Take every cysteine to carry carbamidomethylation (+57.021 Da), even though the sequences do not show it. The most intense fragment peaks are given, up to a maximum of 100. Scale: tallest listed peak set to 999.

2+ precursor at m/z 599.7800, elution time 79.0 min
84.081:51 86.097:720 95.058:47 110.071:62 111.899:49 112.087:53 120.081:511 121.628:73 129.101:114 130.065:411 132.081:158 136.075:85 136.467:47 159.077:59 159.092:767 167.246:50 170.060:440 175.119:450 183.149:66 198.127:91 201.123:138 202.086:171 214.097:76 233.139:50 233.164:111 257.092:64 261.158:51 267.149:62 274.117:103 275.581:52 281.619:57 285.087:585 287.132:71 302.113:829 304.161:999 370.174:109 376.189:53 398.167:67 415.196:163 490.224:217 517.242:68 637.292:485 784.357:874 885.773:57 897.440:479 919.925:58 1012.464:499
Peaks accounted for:
y1 +R	175.119
y2 +E	304.161
y4 +AD	490.224
y5 +F	637.292
y6 +F	784.357
y7 +I	897.440
y8 +D	1012.464
b2 +WD	302.113
b3 +I	415.196
y2-NH3	287.132
a2	274.117
internal IF-CO	233.164
internal IF	261.158
imm(L/I)	86.097
imm(R-NH3)	112.087
imm(F)	120.081
imm(W)	159.092
Peptide call: WDIFFADER
Assignment confidence: very high, 99%
Chemical formula: C57H75N13O16 | Precursor mass error: -0.0 ppm | Protein: 6-phosphogluconolactonase (ASPBRDRAFT_52938, A0A1L9UTU5) | Protein positions: 73-81 | Neutral mass: 1197.545 Da

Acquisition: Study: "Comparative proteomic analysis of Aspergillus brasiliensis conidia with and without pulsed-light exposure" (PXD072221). The sample was sourced from Aspergillus brasiliensis CBS 101740. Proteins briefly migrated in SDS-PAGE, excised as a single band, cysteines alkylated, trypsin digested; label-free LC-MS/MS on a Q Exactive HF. The sample: strain: CBS 101740; material: conidia; treatment: pulsed light; dose: 1.24 J/cm2. Enzymatic digestion was performed using trypsin. Recorded on Q Exactive HF.